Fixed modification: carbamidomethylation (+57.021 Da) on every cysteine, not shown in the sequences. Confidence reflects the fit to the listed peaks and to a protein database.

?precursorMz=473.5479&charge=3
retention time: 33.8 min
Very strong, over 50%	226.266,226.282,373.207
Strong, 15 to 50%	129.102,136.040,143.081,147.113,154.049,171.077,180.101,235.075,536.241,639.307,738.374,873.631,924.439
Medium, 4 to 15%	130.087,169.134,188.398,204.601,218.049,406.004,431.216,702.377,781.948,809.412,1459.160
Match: SM[+15.9949]LM[+15.9949]DAVEHPEK - 99%
Mods: oxidation on M2 and oxidation on M4
Calculated monoisotopic mass: 1417.6218 Da
Error: +0.1 ppm
Matched intensity: 39%
Precursor neutral mass: 1417.622 Da
Stretches of unproven order: S1-M2, E8-H9, P10-E11
Annotated peaks: 373.207 (y3), 235.075 (b2), 171.077 (b2-CH4SO), 924.439 (y8), 536.241 (y9²⁺), 639.307 (y5), 147.113 (y1), 738.374 (y6), 129.102 (y1-H2O), 809.412 (y7), 130.087 (y1-NH3)

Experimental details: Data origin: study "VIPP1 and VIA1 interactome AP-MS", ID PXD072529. The study's record names Synechocystis sp. PCC 6803 and Chlamydomonas reinhardtii. Digitonin lysis, anti-VIPP1 (Protein A Dynabeads) or anti-FLAG M2 immunoprecipitation, SDS-PAGE, in-gel reduction, alkylation and trypsin digestion; nano-LC C18 with Orbitrap Exploris 480 FAIMS DDA or Orbitrap Astral DIA. Sample details: extract: co-immunoprecipitation eluate, in-gel trypsin digest. Enzymatic digestion was performed using trypsin. The data were collected using HCD fragmentation.